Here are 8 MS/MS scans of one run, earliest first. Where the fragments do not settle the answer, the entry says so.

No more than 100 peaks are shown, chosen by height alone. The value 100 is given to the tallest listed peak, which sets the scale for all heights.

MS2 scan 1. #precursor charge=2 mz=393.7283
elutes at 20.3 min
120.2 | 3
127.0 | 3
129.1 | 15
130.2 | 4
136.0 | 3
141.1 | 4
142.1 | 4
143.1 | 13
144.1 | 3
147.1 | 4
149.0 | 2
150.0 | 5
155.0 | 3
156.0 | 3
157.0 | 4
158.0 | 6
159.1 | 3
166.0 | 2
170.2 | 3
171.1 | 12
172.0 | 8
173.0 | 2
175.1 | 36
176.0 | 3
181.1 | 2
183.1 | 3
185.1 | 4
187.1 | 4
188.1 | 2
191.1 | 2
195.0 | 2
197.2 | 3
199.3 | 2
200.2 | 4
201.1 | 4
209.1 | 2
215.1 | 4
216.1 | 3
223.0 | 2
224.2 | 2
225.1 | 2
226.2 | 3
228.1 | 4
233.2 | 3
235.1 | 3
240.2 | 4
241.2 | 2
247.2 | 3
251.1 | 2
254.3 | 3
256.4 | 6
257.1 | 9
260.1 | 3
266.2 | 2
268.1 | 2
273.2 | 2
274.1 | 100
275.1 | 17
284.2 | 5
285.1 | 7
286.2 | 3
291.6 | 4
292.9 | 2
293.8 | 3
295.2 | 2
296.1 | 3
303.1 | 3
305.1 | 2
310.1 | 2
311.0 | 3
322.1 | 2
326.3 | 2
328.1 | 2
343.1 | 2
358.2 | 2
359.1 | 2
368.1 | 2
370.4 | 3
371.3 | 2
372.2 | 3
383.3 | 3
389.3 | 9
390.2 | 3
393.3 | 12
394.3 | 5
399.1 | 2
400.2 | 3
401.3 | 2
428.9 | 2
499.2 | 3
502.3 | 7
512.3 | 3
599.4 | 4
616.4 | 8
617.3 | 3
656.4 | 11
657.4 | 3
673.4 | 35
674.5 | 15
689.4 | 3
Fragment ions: 175.1 y1 +R, 274.1 y2 +V, 389.3 y3 +D, 502.3 y4 +L, 616.4 y5 +N, 673.4 y6 +G, 171.1 b2 +LG, 285.1 b3 +N, 656.4 y6-NH3, 268.1 b3-NH3, 143.1 a2, 257.1 a3 or y2-NH3, 390.2 y3 iso1, 617.3 y5 iso1, 657.4 y6-NH3 iso1, 674.5 y6 iso1
Interpretation: LGNLDVR (prob. 0.99)
PTMs: none
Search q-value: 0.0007
Residues whose order the peaks leave open: none

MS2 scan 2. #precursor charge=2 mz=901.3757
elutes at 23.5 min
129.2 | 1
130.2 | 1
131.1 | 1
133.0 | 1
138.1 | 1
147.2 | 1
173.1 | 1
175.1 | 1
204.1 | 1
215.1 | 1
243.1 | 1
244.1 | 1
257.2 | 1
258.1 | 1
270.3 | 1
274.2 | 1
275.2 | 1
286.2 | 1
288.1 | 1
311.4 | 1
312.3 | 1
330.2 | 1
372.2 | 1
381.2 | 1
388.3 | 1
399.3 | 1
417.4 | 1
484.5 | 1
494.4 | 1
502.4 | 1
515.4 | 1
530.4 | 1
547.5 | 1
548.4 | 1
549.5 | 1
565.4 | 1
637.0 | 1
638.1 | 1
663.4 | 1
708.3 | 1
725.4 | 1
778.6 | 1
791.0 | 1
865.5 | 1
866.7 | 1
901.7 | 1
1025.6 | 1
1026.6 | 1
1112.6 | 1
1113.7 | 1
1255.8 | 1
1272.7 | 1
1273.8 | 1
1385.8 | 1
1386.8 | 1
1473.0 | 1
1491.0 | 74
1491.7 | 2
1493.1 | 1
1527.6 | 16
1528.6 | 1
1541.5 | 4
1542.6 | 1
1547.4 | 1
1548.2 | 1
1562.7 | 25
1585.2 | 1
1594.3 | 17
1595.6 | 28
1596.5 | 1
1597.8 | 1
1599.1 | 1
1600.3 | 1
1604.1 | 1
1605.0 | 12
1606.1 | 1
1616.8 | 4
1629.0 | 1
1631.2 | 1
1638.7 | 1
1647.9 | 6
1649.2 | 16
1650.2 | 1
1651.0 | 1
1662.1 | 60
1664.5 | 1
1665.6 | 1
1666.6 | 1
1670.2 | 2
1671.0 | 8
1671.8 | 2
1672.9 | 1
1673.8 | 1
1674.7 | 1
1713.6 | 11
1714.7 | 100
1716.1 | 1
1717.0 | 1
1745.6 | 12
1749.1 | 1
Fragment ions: 1527.6 b13, 1541.5 y13-H2O, 1528.6 b13 iso1, 1542.6 y13-H2O iso1
Interpretation: LESSLC(cam)SC(cam)SDDC(cam)LQK (prob. 0.60)

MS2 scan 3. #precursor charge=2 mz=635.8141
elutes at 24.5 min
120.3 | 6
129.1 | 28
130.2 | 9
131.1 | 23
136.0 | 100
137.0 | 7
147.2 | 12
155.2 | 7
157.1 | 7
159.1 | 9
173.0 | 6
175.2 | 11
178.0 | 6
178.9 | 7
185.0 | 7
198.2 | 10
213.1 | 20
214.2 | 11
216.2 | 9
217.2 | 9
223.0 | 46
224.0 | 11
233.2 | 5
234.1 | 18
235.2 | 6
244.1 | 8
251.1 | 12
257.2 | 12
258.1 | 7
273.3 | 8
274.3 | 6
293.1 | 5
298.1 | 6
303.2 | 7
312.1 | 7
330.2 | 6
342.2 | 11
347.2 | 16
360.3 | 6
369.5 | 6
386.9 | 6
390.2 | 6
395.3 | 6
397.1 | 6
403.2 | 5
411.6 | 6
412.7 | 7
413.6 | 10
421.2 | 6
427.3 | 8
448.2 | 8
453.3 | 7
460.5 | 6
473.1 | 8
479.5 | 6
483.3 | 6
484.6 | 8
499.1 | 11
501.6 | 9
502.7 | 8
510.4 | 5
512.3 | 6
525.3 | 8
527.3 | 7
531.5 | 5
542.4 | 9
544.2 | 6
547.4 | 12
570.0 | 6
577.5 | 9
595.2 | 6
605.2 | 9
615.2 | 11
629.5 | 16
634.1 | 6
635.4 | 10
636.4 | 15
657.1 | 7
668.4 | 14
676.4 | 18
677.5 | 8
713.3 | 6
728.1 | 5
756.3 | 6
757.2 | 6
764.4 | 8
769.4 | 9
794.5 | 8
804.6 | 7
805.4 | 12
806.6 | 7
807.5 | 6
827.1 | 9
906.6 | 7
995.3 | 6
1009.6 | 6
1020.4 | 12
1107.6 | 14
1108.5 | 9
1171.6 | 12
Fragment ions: 147.2 y1 +K, 234.1 y2 +S, 347.2 y3 +L, 547.4 y5 +SL, 676.4 y6 +E, 805.4 y7 +E, 403.2 y7 2+, 1107.6 y10 +SNT, 251.1 b2 +YS, 595.2 b5 +NTE, 129.1 y1-H2O, 216.2 y2-H2O, 233.2 b2-H2O, 448.2 b4-H2O, 223.0 a2, 1020.4 b9-NH3 or y9, 677.5 y6 iso1, 806.6 y7 iso1, 1108.5 y10 iso1
Interpretation: YSNTEESLLSK (prob. 0.99)
PTMs: none
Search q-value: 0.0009
Residues whose order the peaks leave open: N3-T4, S7-L8

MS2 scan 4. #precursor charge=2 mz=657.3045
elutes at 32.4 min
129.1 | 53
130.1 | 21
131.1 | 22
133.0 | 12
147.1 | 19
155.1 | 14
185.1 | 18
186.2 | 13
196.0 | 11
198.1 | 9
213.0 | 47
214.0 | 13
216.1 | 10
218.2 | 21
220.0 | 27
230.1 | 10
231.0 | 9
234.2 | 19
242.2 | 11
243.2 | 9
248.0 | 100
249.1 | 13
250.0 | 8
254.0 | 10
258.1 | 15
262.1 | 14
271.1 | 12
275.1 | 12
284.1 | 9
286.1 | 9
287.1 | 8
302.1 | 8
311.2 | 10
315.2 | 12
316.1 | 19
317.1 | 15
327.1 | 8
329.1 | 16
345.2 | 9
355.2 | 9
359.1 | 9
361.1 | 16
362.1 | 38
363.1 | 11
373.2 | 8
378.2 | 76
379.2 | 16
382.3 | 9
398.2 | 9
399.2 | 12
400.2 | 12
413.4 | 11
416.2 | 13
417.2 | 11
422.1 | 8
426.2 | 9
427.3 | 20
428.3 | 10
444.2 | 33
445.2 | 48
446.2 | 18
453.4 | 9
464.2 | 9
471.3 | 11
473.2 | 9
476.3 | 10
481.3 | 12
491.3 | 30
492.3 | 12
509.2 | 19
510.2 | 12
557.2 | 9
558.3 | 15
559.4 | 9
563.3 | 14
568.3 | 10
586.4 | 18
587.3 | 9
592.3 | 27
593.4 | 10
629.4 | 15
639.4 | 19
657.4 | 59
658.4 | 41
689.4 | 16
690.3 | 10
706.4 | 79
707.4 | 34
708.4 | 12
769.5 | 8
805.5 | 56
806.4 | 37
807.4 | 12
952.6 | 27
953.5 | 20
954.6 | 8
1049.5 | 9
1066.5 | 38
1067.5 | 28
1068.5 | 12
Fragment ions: 147.1 y1 +K, 218.2 y2 +A, 378.2 y3 +C(cam), 491.3 y4 +L, 592.3 y5 +T, 706.4 y6 +N, 805.5 y7 +V, 952.6 y8 +F, 1066.5 y9 +N, 248.0 b2 +SC(cam), 362.1 b3 +N, 509.2 b4 +F, 129.1 y1-H2O, 361.1 y3-NH3, 473.2 y4-H2O, 689.4 y6-NH3, 1049.5 y9-NH3, 230.1 b2-H2O, 220.0 a2, 363.1 b3 iso1, 379.2 y3 iso1, 492.3 y4 iso1, 593.4 y5 iso1, 707.4 y6 iso1, 806.4 y7 iso1, 953.5 y8 iso1, 1067.5 y9 iso1
Interpretation: SC(cam)NFVNTLC(cam)AK (prob. 0.99)
PTMs: carbamidomethylation on C2 and carbamidomethylation on C9
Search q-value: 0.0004
Residues whose order the peaks leave open: S1-C2

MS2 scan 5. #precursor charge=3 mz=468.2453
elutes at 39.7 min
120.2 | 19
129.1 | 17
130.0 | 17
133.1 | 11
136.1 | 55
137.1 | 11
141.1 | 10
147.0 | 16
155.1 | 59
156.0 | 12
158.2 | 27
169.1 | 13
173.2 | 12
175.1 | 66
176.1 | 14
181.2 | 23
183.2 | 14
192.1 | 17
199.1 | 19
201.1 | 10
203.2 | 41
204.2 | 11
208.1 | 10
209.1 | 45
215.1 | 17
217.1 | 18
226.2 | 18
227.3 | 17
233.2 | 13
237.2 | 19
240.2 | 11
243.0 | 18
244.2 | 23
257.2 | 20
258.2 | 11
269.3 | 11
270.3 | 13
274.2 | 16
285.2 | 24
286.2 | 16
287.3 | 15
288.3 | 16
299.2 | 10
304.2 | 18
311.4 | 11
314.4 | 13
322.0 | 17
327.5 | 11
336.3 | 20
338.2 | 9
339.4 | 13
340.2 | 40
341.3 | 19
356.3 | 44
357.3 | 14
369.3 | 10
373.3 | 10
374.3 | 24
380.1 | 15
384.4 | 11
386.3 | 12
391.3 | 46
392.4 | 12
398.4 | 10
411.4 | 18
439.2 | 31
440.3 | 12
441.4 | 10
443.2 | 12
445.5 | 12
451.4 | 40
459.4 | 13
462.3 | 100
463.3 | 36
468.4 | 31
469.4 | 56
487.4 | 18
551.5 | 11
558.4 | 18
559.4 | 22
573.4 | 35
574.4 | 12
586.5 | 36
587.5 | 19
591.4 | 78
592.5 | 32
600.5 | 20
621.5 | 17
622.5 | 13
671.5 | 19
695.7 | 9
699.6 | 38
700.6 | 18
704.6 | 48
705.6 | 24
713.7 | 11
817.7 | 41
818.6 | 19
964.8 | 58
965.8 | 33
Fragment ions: 175.1 y1 +R, 304.2 y2 +E, 391.3 y3 +S, 462.3 y4 +A, 591.4 y5 +E, 704.6 y6 +L, 817.7 y7 +L, 964.8 y8 +F, 551.5 y9 2+ +H, 439.2 b4, 586.5 b5 +F, 699.6 b6 +L, 203.2 a2, 120.2 imm F, 392.4 y3 iso1, 440.3 b4 iso1, 463.3 y4 iso1, 592.5 y5 iso1, 700.6 b6 iso1, 705.6 y6 iso1, 818.6 y7 iso1, 965.8 y8 iso1
Interpretation: VMAHFLLEASER (prob. 0.99)
PTMs: none
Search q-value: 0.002
Residues whose order the peaks leave open: V1-A3

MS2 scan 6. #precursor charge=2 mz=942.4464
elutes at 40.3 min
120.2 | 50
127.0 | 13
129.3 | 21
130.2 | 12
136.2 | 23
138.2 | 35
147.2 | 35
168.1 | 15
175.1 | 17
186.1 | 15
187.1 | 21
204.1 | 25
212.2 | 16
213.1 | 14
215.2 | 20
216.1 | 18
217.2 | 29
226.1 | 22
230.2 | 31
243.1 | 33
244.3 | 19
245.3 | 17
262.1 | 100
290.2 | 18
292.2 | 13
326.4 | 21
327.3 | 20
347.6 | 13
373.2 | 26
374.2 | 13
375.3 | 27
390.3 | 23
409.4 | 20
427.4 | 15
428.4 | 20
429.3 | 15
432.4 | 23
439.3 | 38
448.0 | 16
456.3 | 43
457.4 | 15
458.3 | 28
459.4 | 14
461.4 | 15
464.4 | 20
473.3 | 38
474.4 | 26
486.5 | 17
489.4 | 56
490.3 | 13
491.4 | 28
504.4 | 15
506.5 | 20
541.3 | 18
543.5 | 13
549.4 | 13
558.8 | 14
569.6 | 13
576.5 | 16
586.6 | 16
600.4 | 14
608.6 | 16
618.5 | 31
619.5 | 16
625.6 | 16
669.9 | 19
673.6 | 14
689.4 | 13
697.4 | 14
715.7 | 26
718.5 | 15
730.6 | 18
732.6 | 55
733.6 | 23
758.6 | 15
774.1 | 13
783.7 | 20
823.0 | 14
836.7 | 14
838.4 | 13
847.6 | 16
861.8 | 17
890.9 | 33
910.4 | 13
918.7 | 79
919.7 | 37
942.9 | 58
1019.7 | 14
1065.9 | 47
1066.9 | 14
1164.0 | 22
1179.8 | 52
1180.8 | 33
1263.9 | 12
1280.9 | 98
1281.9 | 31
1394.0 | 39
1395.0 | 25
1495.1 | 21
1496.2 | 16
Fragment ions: 147.2 y1 +K, 375.3 y3 +ID, 432.4 y4 +G, 489.4 y5 +G, 618.5 y6 +E, 732.6 y7 +N, 918.7 y9 +GE, 1065.9 y10 +F, 1179.8 y11 +N, 1280.9 y12 +T, 1394.0 y13 +L, 1495.1 y14 +T, 390.3 b3 +FNQ, 491.4 b4 +T, 129.3 y1-H2O, 473.3 b4-H2O, 586.6 b5-H2O, 576.5 a5, 262.1 y2 or b2, 490.3 y5 iso1, 619.5 y6 iso1, 733.6 y7 iso1, 919.7 y9 iso1, 1066.9 y10 iso1, 1180.8 y11 iso1, 1281.9 y12 iso1, 1395.0 y13 iso1, 1496.2 y14 iso1
Interpretation: FNQTLTNFGENEGGIDK (prob. 0.99)
PTMs: none
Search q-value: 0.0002
Residues whose order the peaks leave open: F1-Q3, G9-E10, I15-D16

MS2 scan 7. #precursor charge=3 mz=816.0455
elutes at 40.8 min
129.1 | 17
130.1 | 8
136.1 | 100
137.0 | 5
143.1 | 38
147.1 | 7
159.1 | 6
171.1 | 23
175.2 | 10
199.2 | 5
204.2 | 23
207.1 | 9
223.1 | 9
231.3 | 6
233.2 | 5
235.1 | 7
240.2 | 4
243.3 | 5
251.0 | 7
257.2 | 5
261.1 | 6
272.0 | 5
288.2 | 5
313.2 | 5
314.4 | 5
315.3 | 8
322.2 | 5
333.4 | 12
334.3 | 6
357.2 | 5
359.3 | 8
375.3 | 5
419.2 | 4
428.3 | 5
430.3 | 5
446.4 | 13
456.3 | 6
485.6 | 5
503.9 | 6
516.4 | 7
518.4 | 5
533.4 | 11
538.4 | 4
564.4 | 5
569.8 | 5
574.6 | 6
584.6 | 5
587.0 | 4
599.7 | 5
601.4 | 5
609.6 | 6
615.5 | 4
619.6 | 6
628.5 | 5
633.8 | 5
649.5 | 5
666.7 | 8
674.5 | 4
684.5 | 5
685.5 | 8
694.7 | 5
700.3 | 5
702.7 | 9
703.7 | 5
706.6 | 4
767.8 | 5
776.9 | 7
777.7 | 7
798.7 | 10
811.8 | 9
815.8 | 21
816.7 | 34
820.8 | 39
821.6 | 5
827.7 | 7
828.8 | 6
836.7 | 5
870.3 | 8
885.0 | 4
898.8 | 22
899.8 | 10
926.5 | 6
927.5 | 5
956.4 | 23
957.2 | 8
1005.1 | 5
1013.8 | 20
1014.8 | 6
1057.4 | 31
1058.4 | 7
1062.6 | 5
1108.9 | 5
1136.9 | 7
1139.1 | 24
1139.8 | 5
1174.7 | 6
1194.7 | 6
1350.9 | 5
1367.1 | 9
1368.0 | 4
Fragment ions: 147.1 y1 +K, 204.2 y2 +G, 333.4 y3 +E, 446.4 y4 +L, 702.7 y7 +QGA, 1367.1 y12, 820.8 y14 2+ +SW, 898.8 y16 2+ +GV, 1013.8 y18 2+ +DD, 1057.4 y19 2+ +S, 171.1 b2 +VA, 129.1 y1-H2O, 315.3 y3-H2O, 811.8 y14-H2O 2+, 1062.6 b10-H2O, 143.1 a2, 956.4 y17 2+ or b17-H2O 2+, 136.1 imm Y, 159.1 imm W, 703.7 y7 iso1, 1368.0 y12 iso1
Interpretation: VAYSDDGVSWTEYRDQGALEGK (prob. 0.99)
PTMs: none
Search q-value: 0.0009
Residues whose order the peaks leave open: V1-A2, G7-V8, S9-W10, T11-D15, Q16-A18

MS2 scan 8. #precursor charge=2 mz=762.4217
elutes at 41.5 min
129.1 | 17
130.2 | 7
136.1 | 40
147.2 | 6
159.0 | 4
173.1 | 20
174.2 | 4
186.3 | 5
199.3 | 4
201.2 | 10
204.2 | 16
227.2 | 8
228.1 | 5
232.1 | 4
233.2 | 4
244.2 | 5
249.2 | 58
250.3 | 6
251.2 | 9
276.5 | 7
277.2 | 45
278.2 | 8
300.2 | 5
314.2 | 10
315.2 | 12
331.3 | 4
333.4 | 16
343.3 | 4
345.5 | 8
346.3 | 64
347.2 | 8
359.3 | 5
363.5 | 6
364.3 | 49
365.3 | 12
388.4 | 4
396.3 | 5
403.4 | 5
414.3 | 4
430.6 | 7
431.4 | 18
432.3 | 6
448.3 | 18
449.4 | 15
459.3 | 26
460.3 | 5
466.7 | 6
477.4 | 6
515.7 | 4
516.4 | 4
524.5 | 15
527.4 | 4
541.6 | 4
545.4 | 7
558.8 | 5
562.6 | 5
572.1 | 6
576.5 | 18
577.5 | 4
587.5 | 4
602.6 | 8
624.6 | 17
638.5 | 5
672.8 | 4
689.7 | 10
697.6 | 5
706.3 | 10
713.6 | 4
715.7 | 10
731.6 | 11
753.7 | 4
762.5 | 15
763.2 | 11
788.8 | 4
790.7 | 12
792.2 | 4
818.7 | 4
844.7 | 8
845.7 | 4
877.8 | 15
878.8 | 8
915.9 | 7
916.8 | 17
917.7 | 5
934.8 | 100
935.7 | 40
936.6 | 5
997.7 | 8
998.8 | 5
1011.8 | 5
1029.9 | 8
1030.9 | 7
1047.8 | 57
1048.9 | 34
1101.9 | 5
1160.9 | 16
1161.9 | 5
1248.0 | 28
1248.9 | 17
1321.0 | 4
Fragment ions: 147.2 y1 +K, 204.2 y2 +G, 333.4 y3 +E, 448.3 y4 +D, 576.5 y5 +K, 689.7 y6 +L, 790.7 y7 +T, 877.8 y8 +S, 934.8 y9 +G, 1047.8 y10 +L, 524.5 y10 2+, 1160.9 y11 +I, 1248.0 y12 +S, 624.6 y12 2+, 706.3 y13 2+ +Y, 277.2 b2 +LY, 364.3 b3 +S, 477.4 b4 +I, 1321.0 b12, 186.3 y2-H2O, 431.4 y4-NH3, 1029.9 y10-H2O, 346.3 b3-H2O, 249.2 a2, 562.6 a5, 136.1 imm Y, 365.3 b3 iso1, 432.3 y4-NH3 iso1, 577.5 y5 iso1, 878.8 y8 iso1, 935.7 y9 iso1, 1048.9 y10 iso1, 1161.9 y11 iso1, 1248.9 y12 iso1
Interpretation: LYSILGSTLKDEGK (prob. 0.99)
PTMs: none
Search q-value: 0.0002
Residues whose order the peaks leave open: none

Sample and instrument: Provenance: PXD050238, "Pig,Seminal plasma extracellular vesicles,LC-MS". This one is from Sus scrofa domesticus. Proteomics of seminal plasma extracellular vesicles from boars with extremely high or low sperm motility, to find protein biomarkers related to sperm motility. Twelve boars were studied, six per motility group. Sample details: strain: Yorkshire; material: seminal plasma extracellular vesicles; extract: ultracentrifugation-isolated vesicles, urea lysis, FASP trypsin digest. Protein cleavage by trypsin. MS instrument: Orbitrap Fusion | fragmentation: HCD. MS2 resolution: low (0.5 m/z tolerance).